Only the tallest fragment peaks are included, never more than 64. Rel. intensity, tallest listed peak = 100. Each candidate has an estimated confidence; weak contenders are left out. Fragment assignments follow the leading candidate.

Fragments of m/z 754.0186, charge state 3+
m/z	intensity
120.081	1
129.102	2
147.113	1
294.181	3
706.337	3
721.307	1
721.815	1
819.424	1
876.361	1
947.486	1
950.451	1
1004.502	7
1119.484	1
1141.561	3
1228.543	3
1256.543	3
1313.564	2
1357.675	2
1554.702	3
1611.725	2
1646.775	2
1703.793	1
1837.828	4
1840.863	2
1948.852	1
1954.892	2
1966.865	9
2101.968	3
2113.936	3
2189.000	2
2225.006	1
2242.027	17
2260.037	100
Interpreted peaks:
mz,ion
147.113,y_1
294.181,y_2
706.337,y_6
819.424,y_7
947.486,y_9
1004.502,y_10
1141.561,y_11
1646.775,y_15
1840.863,y_16
1954.892,y_17
2101.968,y_18
2189.000,y_19
876.361,b_7
1119.484,b_9
1256.543,b_10
1313.564,b_11
1554.702,b_14
1611.725,b_15
1837.828,b_17
1966.865,b_18
2113.936,b_19
129.102,y_1-18
1948.852,b_18-18
1228.543,a_10
2260.037,p
120.081,imm. F
Leading candidate: ASFNH(+57.02)FDKDHGGALGPEEFK (confidence 50%); else (+57.02)-ASFNHFDKDHGGALGPEEFK (confidence 15%); else ASFNHFD(+57.02)KDHGGALGPEEFK (confidence 5%)
Too few site-determining ions to place the modification firmly.

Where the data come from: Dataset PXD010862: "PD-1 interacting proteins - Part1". The analysed material came from Mus musculus. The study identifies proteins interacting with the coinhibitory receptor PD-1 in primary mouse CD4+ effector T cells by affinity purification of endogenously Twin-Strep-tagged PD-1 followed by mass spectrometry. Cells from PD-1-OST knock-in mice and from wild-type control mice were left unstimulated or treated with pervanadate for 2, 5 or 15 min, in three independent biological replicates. Experimental condition: material: CD4+ effector T cells; extract: Strep-Tactin affinity purification of PD-1 complexes. The digest was prepared with trypsin. Acquisition was done on Orbitrap Fusion Lumos. Processing: isotope clusters collapsed and converted to charge 1; other peaks left as measured.